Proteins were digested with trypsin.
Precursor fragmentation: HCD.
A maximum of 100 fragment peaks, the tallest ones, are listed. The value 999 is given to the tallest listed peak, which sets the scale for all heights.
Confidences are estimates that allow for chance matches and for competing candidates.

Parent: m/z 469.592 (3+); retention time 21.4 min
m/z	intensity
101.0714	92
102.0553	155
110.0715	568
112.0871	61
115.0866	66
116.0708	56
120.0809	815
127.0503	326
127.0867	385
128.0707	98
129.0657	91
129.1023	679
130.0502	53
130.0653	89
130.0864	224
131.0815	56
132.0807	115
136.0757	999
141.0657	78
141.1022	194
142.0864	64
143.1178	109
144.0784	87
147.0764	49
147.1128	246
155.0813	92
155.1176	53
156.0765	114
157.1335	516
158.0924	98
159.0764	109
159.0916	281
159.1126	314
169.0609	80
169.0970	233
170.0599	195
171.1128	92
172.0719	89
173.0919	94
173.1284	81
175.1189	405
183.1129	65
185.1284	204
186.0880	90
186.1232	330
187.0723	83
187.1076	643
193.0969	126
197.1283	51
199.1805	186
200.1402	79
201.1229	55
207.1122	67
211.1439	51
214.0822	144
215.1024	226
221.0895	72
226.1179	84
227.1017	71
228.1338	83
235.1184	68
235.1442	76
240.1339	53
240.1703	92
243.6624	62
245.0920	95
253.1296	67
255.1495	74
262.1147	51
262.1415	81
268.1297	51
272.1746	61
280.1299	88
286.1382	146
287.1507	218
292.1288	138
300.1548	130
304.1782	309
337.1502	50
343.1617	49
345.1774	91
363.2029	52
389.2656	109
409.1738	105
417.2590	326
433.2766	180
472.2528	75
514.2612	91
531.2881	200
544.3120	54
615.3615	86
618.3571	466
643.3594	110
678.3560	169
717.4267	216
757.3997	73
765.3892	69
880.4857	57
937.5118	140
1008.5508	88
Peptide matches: {"LADVAGYVGQK(cam)TK": "leaning"}
Peak identities:
101.0714 Imm-Q
116.0708 y2-NH3++
129.1023 y1-H2O
130.0864 y1-NH3
136.0757 Imm-Y
147.1128 y1
157.1335 a2
185.1284 b2
228.1338 int. VAG
286.1382 int. ADV
292.1288 int. AGY
300.1548 b3
343.1617 int. DVAG
433.2766 y3
472.2528 int. GQK(cam)T
544.3120 y4-NH3
618.3571 y5
717.4267 y6
880.4857 y7
937.5118 y8
1008.5508 y9